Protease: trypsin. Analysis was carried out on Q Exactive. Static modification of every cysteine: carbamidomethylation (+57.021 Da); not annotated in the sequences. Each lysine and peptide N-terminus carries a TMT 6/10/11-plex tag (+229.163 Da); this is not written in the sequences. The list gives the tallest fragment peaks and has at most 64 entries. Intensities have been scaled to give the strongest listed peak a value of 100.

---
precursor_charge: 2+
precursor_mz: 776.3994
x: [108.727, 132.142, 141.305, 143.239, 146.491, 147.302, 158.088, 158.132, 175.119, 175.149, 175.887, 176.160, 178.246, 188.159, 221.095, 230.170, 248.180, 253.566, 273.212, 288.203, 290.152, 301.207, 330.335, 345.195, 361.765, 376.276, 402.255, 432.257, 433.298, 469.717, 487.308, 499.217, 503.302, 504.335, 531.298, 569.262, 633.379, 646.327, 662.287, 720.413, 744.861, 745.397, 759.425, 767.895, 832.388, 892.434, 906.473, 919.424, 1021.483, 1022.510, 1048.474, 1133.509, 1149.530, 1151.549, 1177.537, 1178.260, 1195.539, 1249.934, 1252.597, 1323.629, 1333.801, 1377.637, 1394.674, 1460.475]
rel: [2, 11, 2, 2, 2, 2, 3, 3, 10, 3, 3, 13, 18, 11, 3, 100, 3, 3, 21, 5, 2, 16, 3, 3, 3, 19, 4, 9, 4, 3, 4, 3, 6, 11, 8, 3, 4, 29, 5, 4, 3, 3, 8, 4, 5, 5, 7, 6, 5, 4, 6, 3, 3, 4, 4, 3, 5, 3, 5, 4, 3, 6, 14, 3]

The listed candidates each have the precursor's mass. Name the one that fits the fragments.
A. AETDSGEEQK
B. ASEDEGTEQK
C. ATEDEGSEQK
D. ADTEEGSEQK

Option C: ATEDEGSEQK.

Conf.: very high
Fragment assignments: 230.170 = whole tag, 273.212 = a1, 301.207 = b1, 376.276 = y1, 402.255 = b2, 487.308 = y2-17, 503.302 = a3, 504.335 = y2, 531.298 = b3, 633.379 = y3, 646.327 = b4, 720.413 = y4, 759.425 = y5-18, 767.895 = p-17(2+), 832.388 = b6, 906.473 = y6, 919.424 = b7, 1048.474 = b8, 1133.509 = y8-17